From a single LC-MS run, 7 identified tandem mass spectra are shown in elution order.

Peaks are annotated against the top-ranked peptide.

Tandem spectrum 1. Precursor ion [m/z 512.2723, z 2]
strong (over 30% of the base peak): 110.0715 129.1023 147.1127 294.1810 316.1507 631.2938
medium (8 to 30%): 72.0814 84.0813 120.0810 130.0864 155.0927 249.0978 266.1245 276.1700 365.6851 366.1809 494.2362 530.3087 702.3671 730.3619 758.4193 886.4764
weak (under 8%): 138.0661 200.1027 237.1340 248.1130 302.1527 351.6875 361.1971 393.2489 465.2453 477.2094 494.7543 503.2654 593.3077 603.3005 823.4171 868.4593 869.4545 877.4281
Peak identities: 147.1127 = y1+ +K; 294.1810 = y2+ +F; 393.2489 = y3+ +V; 530.3087 = y4+ +H; 758.4193 = y6+ +LD; 886.4764 = y7+ +Q; 266.1245 = b2+ +HQ; 494.2362 = b4+ +LD; 631.2938 = b5+ +H; 316.1507 = b5++; 730.3619 = b6+ +V; 365.6851 = b6++; 877.4281 = b7+ +F; 129.1023 = y1-H2O+; 130.0864 = y1-NH3+; 276.1700 = y2-H2O+; 868.4593 = y7-H2O+; 869.4545 = y7-NH3+; 248.1130 = b2-H2O+; 249.0978 = b2-NH3+; 361.1971 = b3-H2O+; 477.2094 = b4-NH3+; 603.3005 = a5+; 702.3671 = a6+; 503.2654 = p-H2O++; 237.1340 = int(HV); 465.2453 = int(LDHV); 72.0814 = immonium V; 84.0813 = immonium K-NH3; 110.0715 = immonium H; 120.0810 = immonium F
Match: HQLDHVFK
ID confidence: 0.99
Other candidates: -

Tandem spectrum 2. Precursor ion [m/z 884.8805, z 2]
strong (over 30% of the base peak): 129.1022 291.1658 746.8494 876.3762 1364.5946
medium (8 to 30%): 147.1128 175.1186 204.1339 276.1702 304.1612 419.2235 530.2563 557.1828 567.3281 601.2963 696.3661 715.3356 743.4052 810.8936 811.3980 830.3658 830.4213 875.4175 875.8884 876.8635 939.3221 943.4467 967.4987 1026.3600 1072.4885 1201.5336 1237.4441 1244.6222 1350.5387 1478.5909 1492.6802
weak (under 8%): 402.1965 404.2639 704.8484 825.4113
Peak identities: 147.1128 = y1+ +K; 204.1339 = y2+ +G; 291.1658 = y3+ +S; 419.2235 = y4+ +Q; 743.4052 = y7+ +PNI; 967.4987 = y9+ +HS; 557.1828 = b5+; 939.3221 = b8+ +MNH; 1026.3600 = b9+ +S; 1237.4441 = b11+ +PN; 1350.5387 = b12+ +I; 1478.5909 = b13+ +Q; 129.1022 = y1-H2O+; 402.1965 = y4-NH3+; 876.3762 = p-NH3++
Match: [-17.0265]-QSDQDMNHSPNIQSGK
ID confidence: 0.99
Other candidates: -

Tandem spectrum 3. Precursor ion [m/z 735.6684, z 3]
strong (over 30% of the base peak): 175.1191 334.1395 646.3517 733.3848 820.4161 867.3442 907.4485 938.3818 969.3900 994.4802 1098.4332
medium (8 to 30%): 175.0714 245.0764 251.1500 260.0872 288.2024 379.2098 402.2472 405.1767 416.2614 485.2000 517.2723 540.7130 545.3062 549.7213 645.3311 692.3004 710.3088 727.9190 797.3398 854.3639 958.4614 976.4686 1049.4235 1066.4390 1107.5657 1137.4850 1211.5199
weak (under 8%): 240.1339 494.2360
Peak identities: 175.1191 = y1+ +R; 288.2024 = y2+ +I; 416.2614 = y3+ +Q; 545.3062 = y4+ +E; 646.3517 = y5+ +T; 733.3848 = y6+ +S; 820.4161 = y7+ +S; 907.4485 = y8+ +S; 994.4802 = y9+ +S; 1107.5657 = y10+ +L; 251.1500 = b2+ +IH; 379.2098 = b3+ +Q; 494.2360 = b4+ +D; 710.3088 = b6+ +SE; 797.3398 = b7+ +S; 854.3639 = b8+ +G; 969.3900 = b9+ +D; 485.2000 = b9++; 1098.4332 = b10+ +E; 549.7213 = b10++; 1211.5199 = b11+ +L; 976.4686 = y9-H2O+; 692.3004 = b6-H2O+; 540.7130 = b10-H2O++; 175.0714 = int(SS); 245.0764 = int(DE); 260.0872 = int(SGD)
Match: IHQDSESGDELSSSSTEQIR
ID confidence: 0.99
Other candidates: -

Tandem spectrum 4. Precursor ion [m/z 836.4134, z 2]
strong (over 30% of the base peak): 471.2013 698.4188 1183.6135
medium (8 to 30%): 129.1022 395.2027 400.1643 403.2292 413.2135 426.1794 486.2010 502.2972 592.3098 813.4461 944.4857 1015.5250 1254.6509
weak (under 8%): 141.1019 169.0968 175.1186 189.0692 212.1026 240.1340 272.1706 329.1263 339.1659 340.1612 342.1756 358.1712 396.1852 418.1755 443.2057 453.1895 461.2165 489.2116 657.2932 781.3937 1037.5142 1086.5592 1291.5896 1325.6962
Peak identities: 403.2292 = y4+; 502.2972 = y5+ +V; 698.4188 = y7+ +PV; 813.4461 = y8+ +D; 944.4857 = y9+ +M; 1015.5250 = y10+ +A; 1086.5592 = y11+ +A; 1183.6135 = y12+ +P; 592.3098 = y12++; 1254.6509 = y13+ +A; 1325.6962 = y14+ +A; 189.0692 = b2+ +GM; 418.1755 = b5+ +GTA; 489.2116 = b6+ +A; 129.1022 = y1-H2O+; 329.1263 = b4-H2O+; 400.1643 = b5-H2O+; 471.2013 = b6-H2O+; 461.2165 = a6+; 141.1019 = int(AP-CO); 169.0968 = int(AP); 240.1340 = int(AAP); 486.2010 = int(PAAMD)
Match: GMGTAAPAAMDPVVGQAK
ID confidence: 0.99
Other candidates: -

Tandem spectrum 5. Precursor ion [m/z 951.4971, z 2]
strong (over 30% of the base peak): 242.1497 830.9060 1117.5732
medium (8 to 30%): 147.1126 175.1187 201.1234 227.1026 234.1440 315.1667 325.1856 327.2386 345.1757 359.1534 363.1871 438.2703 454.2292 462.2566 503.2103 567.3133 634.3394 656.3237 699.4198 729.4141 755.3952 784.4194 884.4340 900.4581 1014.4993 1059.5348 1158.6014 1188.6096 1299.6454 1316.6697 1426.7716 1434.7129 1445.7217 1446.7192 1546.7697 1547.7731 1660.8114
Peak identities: 147.1126 = y1+ +K; 729.4141 = y7+; 1059.5348 = y10+ +ENS; 1158.6014 = y11+ +V; 1434.7129 = y13+ +FE; 1660.8114 = y15+ +PE; 830.9060 = y15++; 201.1234 = y2-NH3+
Match: KIPEFEVENSPLSDVAK
ID confidence: 0.90
Other candidates: -
Probably mixed in: AGLLTEQAPGDTLTAVESK, 2+, precursor 951.00. Ions: 234.1440 = y2+; 242.1497 = b3+; 363.1871 = y3+; 462.2566 = y4+; 634.3394 = y6+; 784.4194 = b8+; 1117.5732 = y11+; 1188.6096 = y12+; 1316.6697 = y13+; 1445.7217 = y14+; 1546.7697 = y15+

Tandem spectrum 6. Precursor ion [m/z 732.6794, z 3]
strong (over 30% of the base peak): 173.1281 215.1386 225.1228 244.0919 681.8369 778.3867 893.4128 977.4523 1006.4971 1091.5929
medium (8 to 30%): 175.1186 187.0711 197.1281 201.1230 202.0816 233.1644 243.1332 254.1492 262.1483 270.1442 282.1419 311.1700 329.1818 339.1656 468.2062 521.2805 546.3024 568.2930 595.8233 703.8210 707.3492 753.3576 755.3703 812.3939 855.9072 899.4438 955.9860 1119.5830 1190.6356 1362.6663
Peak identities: 175.1186 = y1+ +R; 521.2805 = y4+ +SMK; 707.3492 = y6+ +GE; 778.3867 = y7+ +A; 893.4128 = y8+ +D; 1006.4971 = y9+ +L; 1119.5830 = y10+ +L; 1362.6663 = y13+ +GDA; 681.8369 = y13++; 755.3703 = y14++ +F; 812.3939 = y15++ +N; 855.9072 = y16++ +S; 977.4523 = y19++ +GGE; 243.1332 = b2+ +EL; 225.1228 = b2-H2O+; 282.1419 = b3-H2O+; 339.1656 = b4-H2O+; 468.2062 = b5-H2O+; 215.1386 = a2+; 187.0711 = int(GE); 202.0816 = int(SN); 244.0919 = int(GGE)
Match: ELGGESNFGDALLDAGESMKR
ID confidence: 0.99
Other candidates: -

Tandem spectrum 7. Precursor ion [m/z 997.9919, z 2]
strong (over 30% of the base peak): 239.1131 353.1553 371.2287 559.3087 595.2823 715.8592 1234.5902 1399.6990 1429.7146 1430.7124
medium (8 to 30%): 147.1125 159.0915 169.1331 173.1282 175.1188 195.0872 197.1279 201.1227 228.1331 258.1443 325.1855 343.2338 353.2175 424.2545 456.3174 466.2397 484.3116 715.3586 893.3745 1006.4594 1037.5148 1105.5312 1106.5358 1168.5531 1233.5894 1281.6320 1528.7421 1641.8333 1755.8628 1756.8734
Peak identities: 147.1125 = y1+ +K; 559.3087 = y5+; 1037.5148 = y9+; 1168.5531 = y10+ +M; 1281.6320 = y11+ +L
Match: IGEDAEVLMSLYDPVESK
ID confidence: 0.90
Other candidates: -
Probably mixed in: THNLEPYFESFINNLR, 2+, precursor 997.49. Ions: 175.1188 = y1+; 239.1131 = b2+; 353.1553 = b3+; 466.2397 = b4+; 595.2823 = b5+; 1399.6990 = y11+; 1528.7421 = y12+; 1641.8333 = y13+; 1755.8628 = y14+

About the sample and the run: Species in the dataset: Homo sapiens and Mus musculus. Digestion enzyme: trypsin. The experiment used Q Exactive as its mass spectrometer.